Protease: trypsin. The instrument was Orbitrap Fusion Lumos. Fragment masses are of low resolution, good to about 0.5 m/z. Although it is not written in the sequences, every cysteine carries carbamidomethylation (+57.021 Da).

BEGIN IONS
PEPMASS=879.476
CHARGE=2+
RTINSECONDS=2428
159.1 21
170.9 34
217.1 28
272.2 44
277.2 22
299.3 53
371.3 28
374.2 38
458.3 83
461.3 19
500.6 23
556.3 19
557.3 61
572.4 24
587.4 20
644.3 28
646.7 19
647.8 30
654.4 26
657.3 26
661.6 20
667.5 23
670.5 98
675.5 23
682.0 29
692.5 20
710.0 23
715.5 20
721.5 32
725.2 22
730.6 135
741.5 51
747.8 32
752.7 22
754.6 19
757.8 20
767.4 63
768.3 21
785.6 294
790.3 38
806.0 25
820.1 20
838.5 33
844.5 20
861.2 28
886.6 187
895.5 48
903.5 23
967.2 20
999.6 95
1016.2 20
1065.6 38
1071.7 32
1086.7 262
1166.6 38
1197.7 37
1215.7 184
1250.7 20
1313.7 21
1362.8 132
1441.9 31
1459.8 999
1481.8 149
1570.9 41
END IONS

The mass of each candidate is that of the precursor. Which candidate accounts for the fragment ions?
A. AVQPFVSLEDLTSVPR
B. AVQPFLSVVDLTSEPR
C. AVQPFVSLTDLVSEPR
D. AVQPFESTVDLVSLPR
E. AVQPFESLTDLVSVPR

Option: E; peptide: AVQPFESLTDLVSVPR.

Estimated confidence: 99%
Marked peaks:
272.2	y2
299.3	b3
371.3	y3
458.3	y4
500.6	y9²⁺
557.3	y5
644.3	a6
654.4	b6-H2O
670.5	y6
682.0	y12²⁺
730.6	y13²⁺
741.5	b7-H2O
767.4	y7-H2O
768.3	y7-H2O+i
785.6	y7 or y14-H2O²⁺
886.6	y8
999.6	y9
1086.7	y10
1197.7	y11-H2O
1215.7	y11
1362.8	y12
1441.9	y13-H2O
1459.8	y13
1570.9	y14-NH3